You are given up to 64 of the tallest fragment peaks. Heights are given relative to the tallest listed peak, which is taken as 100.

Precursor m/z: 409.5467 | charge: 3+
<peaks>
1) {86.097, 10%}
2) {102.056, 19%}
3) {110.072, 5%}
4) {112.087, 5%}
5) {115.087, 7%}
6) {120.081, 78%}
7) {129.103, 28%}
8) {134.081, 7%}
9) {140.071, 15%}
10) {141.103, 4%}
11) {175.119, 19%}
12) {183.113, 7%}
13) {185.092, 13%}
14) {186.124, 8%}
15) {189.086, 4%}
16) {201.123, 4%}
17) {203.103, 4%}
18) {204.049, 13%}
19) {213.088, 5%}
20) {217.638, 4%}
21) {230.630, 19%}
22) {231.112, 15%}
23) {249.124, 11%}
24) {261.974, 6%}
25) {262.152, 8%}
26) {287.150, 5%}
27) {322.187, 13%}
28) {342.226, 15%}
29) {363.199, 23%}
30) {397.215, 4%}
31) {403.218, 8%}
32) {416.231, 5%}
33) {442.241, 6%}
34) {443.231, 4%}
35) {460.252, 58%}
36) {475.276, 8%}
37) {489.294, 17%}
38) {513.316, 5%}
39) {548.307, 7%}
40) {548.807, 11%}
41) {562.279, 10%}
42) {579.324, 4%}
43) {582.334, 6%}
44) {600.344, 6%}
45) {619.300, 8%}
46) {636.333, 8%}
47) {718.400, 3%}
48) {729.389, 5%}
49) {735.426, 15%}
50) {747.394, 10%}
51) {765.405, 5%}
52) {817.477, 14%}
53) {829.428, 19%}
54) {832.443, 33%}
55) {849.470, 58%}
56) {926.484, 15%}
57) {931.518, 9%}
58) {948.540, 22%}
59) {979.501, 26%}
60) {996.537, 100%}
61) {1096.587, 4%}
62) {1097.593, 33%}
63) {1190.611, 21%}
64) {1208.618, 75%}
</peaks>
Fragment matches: 175.119 -> y1+ +R | 322.187 -> y2+ +F | 579.324 -> y4+ +EK | 735.426 -> y5+ +R | 849.470 -> y6+ +N | 996.537 -> y7+ +F | 1097.593 -> y8+ +T | 718.400 -> y5-NH3+ | 832.443 -> y6-NH3+ | 416.231 -> y6-H2O++ | 213.088 -> b2-H2O+ | 102.056 -> a1+ | 203.103 -> a2+ | 231.112 -> int TF-H2O | 249.124 -> int TF | 112.087 -> imm R-NH3 | 120.081 -> imm F
Shortlist:
1) ETFNREKFR	very strong
Formula: C54H83N17O16; Calculated monoisotopic mass: 1225.6204 Da; Precursor error: -1.7 ppm; Bond coverage: 7 of 8; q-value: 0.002; Source protein: Glycogen debranching enzyme (AGL, P35573); Taxon: Homo sapiens

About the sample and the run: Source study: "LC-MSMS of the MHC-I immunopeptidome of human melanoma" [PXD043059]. The sample derives from Homo sapiens. Experimental condition: extract: MHC class I immunoprecipitated peptides. Take into account that no protease digestion was applied to these peptides. Measured on orbitrap.